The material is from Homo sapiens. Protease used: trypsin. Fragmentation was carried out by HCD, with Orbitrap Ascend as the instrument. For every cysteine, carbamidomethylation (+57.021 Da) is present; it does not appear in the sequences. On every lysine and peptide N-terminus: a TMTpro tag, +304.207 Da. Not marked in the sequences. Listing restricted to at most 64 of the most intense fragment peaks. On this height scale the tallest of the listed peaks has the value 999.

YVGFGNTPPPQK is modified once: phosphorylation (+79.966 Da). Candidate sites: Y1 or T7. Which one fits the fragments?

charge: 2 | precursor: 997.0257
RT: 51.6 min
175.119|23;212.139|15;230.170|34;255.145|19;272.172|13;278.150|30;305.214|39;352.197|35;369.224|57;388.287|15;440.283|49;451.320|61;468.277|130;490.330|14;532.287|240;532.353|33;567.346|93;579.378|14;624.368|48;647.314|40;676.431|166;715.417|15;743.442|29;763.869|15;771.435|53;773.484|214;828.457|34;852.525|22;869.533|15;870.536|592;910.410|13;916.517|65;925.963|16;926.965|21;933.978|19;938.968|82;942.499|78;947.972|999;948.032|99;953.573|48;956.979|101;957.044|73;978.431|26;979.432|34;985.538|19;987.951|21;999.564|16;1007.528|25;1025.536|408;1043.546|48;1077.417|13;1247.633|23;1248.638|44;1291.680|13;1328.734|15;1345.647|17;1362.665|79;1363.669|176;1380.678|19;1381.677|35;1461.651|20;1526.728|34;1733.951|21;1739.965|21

Evidence: b1 at 468.277, b2 at 567.346 and b6 at 942.499. Fits T7. Does not fit Y1. The site is T7, and the peptide is written YVGFGNT(+79.97)PPPQK.

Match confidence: 99%
Identified fragments:
- y5, 870.536
- b7-H3PO4, 1025.536
- y4, 773.484
- y3, 676.431
- b1, 468.277
- precursor-H3PO4++, 948.032
- b2, 567.346
- b6, 942.499
- y1, 451.320
- b4, 771.435
- a1, 440.283
- b3, 624.368
- y6-H3PO4, 953.573
- whole tag, 305.214
- b5, 828.457
- a4, 743.442
- y10-H3PO4, 1328.734
- y2, 579.378